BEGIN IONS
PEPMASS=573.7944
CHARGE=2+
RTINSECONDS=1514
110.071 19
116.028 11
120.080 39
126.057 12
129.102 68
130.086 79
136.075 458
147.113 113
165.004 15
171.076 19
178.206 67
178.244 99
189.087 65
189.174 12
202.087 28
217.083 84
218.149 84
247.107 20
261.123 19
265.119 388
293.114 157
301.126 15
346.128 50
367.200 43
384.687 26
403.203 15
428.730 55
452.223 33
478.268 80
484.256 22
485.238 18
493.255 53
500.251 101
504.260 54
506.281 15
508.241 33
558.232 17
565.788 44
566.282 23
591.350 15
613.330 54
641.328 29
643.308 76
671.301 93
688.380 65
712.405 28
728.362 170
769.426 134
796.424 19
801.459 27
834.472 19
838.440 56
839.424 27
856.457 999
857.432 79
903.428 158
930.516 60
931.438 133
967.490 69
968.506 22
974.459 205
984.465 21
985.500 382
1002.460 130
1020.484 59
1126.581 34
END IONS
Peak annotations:
- y(1)+, 147.113
- y(3)+, 367.200
- y(4)+, 504.260
- y(6)+, 688.380
- y(7)+, 801.459
- y(8)+, 930.516
- b(2)+, 217.083
- b(3)+, 346.128
- y(1)-H2O+, 129.102
- y(1)-NH3+, 130.086
- a(2)+, 189.087
- imm(H), 110.071
- imm(Y), 136.075
Hits: {"SEELAIHYGK": "75%", "something unlisted": "25%"}

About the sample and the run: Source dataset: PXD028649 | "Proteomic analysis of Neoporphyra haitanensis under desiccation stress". The sample originates from Pyropia haitanensis. Protease for the digest: trypsin. Spectra were recorded on Orbitrap Fusion Lumos using HCD fragmentation.